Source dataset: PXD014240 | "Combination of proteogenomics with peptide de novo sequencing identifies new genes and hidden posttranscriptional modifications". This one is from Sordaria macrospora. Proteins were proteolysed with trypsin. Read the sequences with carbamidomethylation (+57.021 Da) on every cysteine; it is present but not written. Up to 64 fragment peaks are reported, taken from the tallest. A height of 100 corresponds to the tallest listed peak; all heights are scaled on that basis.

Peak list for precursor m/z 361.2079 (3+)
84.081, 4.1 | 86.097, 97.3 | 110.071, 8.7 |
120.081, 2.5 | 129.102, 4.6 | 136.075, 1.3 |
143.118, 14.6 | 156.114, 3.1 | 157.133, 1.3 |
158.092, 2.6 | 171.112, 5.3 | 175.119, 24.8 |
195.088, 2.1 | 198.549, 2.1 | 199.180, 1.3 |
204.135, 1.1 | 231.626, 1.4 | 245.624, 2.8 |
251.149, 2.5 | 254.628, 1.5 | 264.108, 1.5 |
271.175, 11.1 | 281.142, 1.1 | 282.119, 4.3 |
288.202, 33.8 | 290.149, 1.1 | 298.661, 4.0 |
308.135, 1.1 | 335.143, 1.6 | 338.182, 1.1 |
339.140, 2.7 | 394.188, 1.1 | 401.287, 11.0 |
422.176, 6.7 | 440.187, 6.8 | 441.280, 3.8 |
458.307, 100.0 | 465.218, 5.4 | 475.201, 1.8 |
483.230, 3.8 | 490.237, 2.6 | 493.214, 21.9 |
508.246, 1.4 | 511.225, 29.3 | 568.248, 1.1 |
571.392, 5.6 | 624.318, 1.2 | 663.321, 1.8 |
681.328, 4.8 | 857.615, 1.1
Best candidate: SGHGTALGIIR [firm, 99%]
Modifications: none | Calculated monoisotopic mass: 1080.6040 Da | Explained intensity: 88% | Residues whose order the peaks leave open: S1-H3
Fragment assignments:
84.081, 4.1 (none) | 86.097, 97.3 (immonium L/I) | 110.071, 8.7 (immonium H) |
120.081, 2.5 (none) | 129.102, 4.6 (none) | 136.075, 1.3 (none) |
143.118, 14.6 (internal LG-CO) | 156.114, 3.1 (none) | 157.133, 1.3 (none) |
158.092, 2.6 (y_1-NH3+) | 171.112, 5.3 (internal LG) | 175.119, 24.8 (y_1+) |
195.088, 2.1 (internal GH) | 198.549, 2.1 (none) | 199.180, 1.3 (none) |
204.135, 1.1 (none) | 231.626, 1.4 (none) | 245.624, 2.8 (none) |
251.149, 2.5 (none) | 254.628, 1.5 (none) | 264.108, 1.5 (b_3-H2O+) |
271.175, 11.1 (y_2-NH3+) | 281.142, 1.1 (none) | 282.119, 4.3 (b_3+) |
288.202, 33.8 (y_2+) | 290.149, 1.1 (none) | 298.661, 4.0 (none) |
308.135, 1.1 (none) | 335.143, 1.6 (none) | 338.182, 1.1 (none) |
339.140, 2.7 (b_4+) | 394.188, 1.1 (none) | 401.287, 11.0 (y_3+) |
422.176, 6.7 (b_5-H2O+) | 440.187, 6.8 (b_5+) | 441.280, 3.8 (y_4-NH3+) |
458.307, 100.0 (y_4+) | 465.218, 5.4 (none) | 475.201, 1.8 (none) |
483.230, 3.8 (a_6+) | 490.237, 2.6 (none) | 493.214, 21.9 (b_6-H2O+) |
508.246, 1.4 (none) | 511.225, 29.3 (b_6+) | 568.248, 1.1 (none) |
571.392, 5.6 (y_5+) | 624.318, 1.2 (none) | 663.321, 1.8 (b_8-H2O+) |
681.328, 4.8 (b_8+) | 857.615, 1.1 (none)